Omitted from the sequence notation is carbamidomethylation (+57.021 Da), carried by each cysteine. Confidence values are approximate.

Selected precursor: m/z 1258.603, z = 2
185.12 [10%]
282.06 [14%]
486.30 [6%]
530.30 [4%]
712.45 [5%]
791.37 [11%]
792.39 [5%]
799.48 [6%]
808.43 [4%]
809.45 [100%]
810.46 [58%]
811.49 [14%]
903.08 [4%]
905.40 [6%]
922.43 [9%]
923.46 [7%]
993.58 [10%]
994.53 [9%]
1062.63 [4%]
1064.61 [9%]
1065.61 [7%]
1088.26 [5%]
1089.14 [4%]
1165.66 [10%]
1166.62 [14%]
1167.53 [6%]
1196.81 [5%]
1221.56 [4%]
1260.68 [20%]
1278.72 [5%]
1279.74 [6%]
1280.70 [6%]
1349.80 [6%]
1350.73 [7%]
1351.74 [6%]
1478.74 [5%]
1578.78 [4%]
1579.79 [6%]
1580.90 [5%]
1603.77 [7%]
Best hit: ANCSDNEFTQALTAAIPPESLTR[Label:13C(6)15N(4)]
ID confidence: 0.99
Molecular formula: C99[13C]6H168N26[15N]4O39S; Theoretical neutral mass: 2515.1888 Da; Protein match: MICOS complex subunit MIC60 (IMMT, Q16891); Position in protein: 601-623; Taxon: Homo sapiens; Observed mass: 2515.191 Da
Ion assignments: 185.12: y1 | 486.30: y4 | 712.45: y6 | 809.45: y7 | 922.43: y8 | 993.58: y9 | 1064.61: y10 | 1165.66: y11 | 1278.72: y12 | 1349.80: y13 | 1578.78: y15 | 791.37: b7 | 1260.68: y12-H2O | 530.30: b5-H2O | 1221.56: b11-NH3 | 810.46: y7 isotope | 1065.61: y10 isotope

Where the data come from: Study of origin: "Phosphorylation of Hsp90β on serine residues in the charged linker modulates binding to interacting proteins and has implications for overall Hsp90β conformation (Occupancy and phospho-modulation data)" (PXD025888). In terms of species, the sample is from Homo sapiens. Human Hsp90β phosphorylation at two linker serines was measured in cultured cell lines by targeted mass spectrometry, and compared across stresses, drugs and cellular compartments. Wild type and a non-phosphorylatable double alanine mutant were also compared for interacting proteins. The instrument in this experiment was Orbitrap Fusion. Fragment masses are of low resolution, good to about 0.5 m/z.